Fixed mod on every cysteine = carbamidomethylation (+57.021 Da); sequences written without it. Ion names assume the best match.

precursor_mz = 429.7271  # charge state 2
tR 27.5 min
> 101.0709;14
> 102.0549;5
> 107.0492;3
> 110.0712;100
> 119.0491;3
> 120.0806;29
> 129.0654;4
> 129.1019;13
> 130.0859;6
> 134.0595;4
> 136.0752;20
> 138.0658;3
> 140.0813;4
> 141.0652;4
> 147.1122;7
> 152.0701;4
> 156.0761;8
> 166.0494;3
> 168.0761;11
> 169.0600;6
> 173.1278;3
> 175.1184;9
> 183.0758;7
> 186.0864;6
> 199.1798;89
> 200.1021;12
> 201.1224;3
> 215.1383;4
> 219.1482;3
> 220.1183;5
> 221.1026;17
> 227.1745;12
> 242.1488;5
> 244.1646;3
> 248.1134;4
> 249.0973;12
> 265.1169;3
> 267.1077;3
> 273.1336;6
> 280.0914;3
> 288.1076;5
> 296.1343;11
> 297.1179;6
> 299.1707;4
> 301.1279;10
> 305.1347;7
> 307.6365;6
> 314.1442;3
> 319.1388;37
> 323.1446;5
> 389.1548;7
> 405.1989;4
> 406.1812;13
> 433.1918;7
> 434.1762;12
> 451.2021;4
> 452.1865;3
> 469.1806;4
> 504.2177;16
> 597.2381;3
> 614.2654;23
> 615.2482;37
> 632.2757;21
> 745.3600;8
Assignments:
  101.0709 imm. Q
  110.0712 imm. H
  136.0752 imm. Y
  186.0864 internal QG
  199.1798 a2+
  227.1745 b2+
  242.1488 internal IQ
  299.1707 internal IQG
  301.1279 y2-H2O+
  314.1442 internal QGQ
  319.1388 y2+
  323.1446 internal GQH
  451.2021 internal QGQH
  504.2177 y4+
  615.2482 y5-NH3+
  632.2757 y5+
  745.3600 y6+
Top hit: LIQGQHY
Conf.: 95%
Modifications: none; Elemental formula: C39H59N11O11; Cleavages seen: 4 of 6; Measured neutral mass: 857.440 Da; Residues the ladder does not order: G4-Q5, H6-Y7

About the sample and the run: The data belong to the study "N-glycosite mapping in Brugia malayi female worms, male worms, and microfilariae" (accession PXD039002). The sample originates from Brugia malayi. Recorded for this sample: material: microfilariae; time: microfilariae; treatment: PNGase F deglycosylation in 18O water; extract: total tryptic peptides (no enrichment). Peptides were generated by digestion with trypsin. Mass spectrometer: Q Exactive. Fragmentation method: HCD.